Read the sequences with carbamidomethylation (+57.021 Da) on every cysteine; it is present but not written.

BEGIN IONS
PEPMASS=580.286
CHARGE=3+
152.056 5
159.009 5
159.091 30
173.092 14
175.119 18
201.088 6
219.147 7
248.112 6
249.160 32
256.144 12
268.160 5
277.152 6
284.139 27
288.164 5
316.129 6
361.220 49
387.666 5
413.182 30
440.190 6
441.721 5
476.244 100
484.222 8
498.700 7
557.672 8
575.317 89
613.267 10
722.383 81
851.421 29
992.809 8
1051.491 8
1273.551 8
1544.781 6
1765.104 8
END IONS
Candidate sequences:
#1 YIQPWEAEFVDSVR | very strong, 99%
Molecular formula: C81H115N19O24
Calculated monoisotopic mass: 1737.8362 Da
Share of listed intensity explained: 85%
Cleavages seen: 8 of 13
From protein: Pre-mRNA-splicing factor 8 homolog (prp-8, P34369)
Position in protein: 1364-1377
Organism: Caenorhabditis elegans
Neutral mass: 1737.836 Da
Residues whose order the peaks leave open: Y1-I2, Q3-W5, E6-A7, S12-V13
Interpreted peaks: immonium W = 159.091; internal-EA-CO = 173.092; y1 = 175.119; internal-EA = 201.088; a2 = 249.160; internal-PW-CO = 256.144; b2 = 277.152; internal-PW = 284.139; y5++ = 288.164; internal-WE = 316.129; y3 = 361.220; internal-PWE = 413.182; y4 = 476.244; internal-PWEA = 484.222; y5 = 575.317; y6 = 722.383; y7 = 851.421; y9 = 1051.491

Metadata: The sample material stems from Caenorhabditis elegans. Conditions of this sample: material: whole worm lysate, RNA bait pulldown; time: gravid adult; medium: NGM plates with E. coli HB101. The digesting enzyme was trypsin. Note that the instrument was Q Exactive. Note that fragments of known charge are reported as if singly charged.